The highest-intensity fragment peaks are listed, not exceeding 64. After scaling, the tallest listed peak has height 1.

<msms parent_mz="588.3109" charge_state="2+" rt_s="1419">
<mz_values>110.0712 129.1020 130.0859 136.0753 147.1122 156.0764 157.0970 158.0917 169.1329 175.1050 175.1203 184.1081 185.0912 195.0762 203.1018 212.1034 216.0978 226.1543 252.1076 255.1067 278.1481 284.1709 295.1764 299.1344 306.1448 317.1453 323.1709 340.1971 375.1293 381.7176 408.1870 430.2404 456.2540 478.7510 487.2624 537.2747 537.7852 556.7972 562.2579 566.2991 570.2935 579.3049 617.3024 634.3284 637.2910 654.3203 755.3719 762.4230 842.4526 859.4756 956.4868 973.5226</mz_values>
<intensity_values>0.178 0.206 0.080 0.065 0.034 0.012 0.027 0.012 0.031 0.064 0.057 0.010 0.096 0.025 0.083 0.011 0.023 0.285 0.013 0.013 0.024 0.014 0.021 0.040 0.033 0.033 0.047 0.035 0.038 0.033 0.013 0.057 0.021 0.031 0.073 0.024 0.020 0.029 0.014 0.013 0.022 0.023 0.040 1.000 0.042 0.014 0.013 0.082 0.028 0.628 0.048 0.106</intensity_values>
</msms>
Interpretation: TTNPKPAYQR
Reliability: 0.99
PTMs: none
Calculated mass: 1174.6095 Da
Precursor error: -1.9 ppm
Bonds covered: 7 of 9
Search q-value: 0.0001
Protein match: Uridylate kinase (pyrH, Q9KPV4)
Residues: 2-11
Order not shown by the fragments: A7-Q9
Labelled peaks: 136.08 Imm-Y, 158.09 y1-NH3, 175.11 a2, 175.12 y1, 184.11 int. NP-CO, 185.09 b2-H2O, 203.10 b2, 212.10 int. NP, 216.10 int. TN, 226.15 int. PK, 299.13 b3-H2O, 317.15 b3, 340.20 int. NPK, 381.72 y6++, 430.24 y7++, 478.75 y8-NH3++, 487.26 y8++, 537.27 y4, 537.79 y9++, 579.30 parent-H2O++, 617.30 y5-NH3, 634.33 y5, 762.42 y6, 842.45 y7-NH3, 859.48 y7, 956.49 y8-NH3, 973.52 y8

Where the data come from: Organism(s): Vibrio cholerae O1 biovar El Tor str. N16961. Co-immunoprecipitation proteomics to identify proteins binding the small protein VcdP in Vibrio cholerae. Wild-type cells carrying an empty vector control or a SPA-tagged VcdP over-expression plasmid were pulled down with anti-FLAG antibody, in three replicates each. Sample details: material: cell lysate immunoprecipitate; genotype: wild type with SPA-tagged vcdP over-expression plasmid; treatment: anti-FLAG pull-down; medium: LB; time: mid-log phase. Digestion protease: trypsin. Setup: Q Exactive Plus, HCD.